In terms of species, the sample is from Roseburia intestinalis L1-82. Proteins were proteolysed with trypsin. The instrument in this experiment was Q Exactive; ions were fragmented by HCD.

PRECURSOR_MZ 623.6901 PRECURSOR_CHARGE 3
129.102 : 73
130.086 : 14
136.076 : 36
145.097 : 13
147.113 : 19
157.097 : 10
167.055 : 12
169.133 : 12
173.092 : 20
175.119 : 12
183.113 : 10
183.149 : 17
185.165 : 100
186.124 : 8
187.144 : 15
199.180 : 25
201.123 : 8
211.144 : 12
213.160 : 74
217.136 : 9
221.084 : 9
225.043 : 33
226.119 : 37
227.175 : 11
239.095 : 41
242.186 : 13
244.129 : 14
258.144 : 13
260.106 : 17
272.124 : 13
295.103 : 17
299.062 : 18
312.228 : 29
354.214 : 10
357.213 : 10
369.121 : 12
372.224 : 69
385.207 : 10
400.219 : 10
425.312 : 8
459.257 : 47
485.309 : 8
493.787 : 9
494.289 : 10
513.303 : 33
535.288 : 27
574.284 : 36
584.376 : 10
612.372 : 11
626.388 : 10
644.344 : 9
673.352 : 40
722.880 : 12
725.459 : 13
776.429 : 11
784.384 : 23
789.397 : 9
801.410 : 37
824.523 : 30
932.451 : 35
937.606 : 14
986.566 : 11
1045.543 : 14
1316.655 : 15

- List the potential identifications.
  {"IVVLKDGVIMQVDSPQK": "99%"}

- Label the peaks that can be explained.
  y1-H2O = 129.102, y1-NH3 = 130.086, y1 = 147.113, internal GV = 157.097, a2 = 185.165, b2 = 213.160, internal PQ = 226.119, internal LK = 242.186, internal KD = 244.129, y2-NH3 = 258.144, internal MQ = 260.106, internal DGV = 272.124, b3 = 312.228, y3-H2O = 354.214, internal LKD = 357.213, y3 = 372.224, internal DGVI = 385.207, internal KDGV = 400.219, b4 = 425.312, y4 = 459.257, y5 = 574.284, y6 = 673.352, y13^2+ = 722.880, b7 = 725.459, y7-NH3 = 784.384, y7 = 801.410, b8 = 824.523, y8 = 932.451, b9 = 937.606, y9 = 1045.543, y12 = 1316.655